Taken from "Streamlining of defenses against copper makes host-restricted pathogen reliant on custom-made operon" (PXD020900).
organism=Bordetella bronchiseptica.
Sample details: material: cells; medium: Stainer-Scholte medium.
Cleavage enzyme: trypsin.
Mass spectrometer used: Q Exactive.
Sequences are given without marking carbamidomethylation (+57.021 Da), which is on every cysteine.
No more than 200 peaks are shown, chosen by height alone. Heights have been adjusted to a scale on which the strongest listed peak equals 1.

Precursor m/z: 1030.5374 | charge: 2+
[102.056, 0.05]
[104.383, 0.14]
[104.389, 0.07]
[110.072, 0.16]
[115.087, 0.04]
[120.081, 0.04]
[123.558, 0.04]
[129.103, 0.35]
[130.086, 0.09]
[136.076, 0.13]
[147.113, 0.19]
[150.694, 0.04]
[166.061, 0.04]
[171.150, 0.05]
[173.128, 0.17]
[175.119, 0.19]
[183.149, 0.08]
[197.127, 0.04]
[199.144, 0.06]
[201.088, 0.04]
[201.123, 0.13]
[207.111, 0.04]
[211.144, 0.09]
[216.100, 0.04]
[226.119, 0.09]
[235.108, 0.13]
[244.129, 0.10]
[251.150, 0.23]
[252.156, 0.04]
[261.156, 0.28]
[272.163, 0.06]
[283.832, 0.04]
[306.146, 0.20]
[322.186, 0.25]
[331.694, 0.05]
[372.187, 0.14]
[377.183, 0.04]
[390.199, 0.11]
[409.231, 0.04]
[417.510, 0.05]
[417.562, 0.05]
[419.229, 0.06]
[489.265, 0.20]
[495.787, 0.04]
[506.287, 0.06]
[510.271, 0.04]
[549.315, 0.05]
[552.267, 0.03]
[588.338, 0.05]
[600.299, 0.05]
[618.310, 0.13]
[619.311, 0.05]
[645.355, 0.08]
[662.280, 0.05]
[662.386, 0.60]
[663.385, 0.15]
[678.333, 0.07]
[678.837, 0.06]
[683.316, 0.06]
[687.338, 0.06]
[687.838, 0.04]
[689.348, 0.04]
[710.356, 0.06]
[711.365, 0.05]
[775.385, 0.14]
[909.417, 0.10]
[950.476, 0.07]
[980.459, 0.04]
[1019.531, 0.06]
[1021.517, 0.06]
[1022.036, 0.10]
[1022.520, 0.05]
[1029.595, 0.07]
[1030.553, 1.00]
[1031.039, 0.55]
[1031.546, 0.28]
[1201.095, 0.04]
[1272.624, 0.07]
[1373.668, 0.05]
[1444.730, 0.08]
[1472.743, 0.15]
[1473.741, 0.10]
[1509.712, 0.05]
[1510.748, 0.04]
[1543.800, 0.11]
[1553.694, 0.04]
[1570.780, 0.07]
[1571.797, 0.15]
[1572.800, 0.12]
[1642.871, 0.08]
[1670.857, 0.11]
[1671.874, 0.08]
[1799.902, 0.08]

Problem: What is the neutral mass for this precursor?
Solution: First m/z − 1.00728, then × 2: 2059.060 Da.

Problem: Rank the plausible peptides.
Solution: SLAESMRPTLGETVVVENK
Assignment confidence: confident, 99%

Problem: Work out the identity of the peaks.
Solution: 102.056 imm. E, 129.103 y(1)-H2O, 130.086 y(1)-NH3, 147.113 y(1), 173.128 a(2), 201.123 b(2), 244.129 y(2)-NH3, 261.156 y(2), 272.163 b(3), 372.187 y(3)-H2O, 390.199 y(3), 489.265 y(4), 588.338 y(5), 678.333 b(13)-H2O++, 678.837 b(13)-H2O++ isotope, 687.338 b(13)++, 687.838 b(13)++ isotope, 775.385 b(7), 1021.517 precursor-H2O++, 1022.036 precursor-NH3++, 1272.624 b(12), 1373.668 b(13), 1472.743 b(14), 1473.741 b(14) isotope, 1571.797 b(15), 1572.800 b(15) isotope, 1642.871 y(15)-NH3, 1670.857 b(16), 1671.874 b(16) isotope, 1799.902 b(17)

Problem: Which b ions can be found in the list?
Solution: b2, b3, b7, b12, b13, b14, b15, b16 and b17.